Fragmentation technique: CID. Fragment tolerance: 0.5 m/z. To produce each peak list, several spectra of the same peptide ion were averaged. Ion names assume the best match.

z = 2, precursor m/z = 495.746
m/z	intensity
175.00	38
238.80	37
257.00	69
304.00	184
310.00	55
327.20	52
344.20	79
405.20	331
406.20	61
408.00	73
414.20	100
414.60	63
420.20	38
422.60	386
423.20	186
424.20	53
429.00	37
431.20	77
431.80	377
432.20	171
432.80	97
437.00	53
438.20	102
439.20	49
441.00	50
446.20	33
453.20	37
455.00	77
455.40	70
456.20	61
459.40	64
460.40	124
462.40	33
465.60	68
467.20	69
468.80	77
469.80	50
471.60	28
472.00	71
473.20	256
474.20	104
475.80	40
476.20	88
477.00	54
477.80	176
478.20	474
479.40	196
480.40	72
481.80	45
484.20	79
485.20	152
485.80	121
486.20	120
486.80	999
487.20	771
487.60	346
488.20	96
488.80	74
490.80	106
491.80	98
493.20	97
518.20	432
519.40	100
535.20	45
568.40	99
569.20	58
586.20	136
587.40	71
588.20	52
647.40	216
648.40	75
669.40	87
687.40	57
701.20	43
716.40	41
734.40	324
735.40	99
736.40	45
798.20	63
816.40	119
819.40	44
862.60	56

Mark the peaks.
y1 175.00
b3 257.00
y2 304.00
b4-NH3 327.20
b4 344.20
y3 405.20
y3 isotope 406.20
y7++ 431.80
b5 473.20
b5 isotope 474.20
parent-H2O++ 486.80
y4 518.20
b6-H2O 568.40
b6 586.20
y5 647.40
y5 isotope 648.40
b7-H2O 669.40
b7 687.40
y6-H2O 716.40
y6 734.40
y6 isotope 735.40
b8 816.40

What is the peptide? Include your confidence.
GAQSELTER (prob. 0.99)